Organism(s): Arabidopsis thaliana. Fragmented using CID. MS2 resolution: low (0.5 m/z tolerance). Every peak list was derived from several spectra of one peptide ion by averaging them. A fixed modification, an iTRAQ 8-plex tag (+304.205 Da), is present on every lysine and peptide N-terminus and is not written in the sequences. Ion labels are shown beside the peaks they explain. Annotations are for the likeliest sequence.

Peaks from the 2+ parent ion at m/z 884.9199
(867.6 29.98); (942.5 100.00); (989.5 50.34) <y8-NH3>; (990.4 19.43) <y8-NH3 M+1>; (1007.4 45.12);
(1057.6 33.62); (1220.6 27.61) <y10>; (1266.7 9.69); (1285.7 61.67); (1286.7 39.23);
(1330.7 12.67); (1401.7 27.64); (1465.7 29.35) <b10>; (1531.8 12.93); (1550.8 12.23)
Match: DEVDQM(ox)VQEAER
Match confidence: low, 60%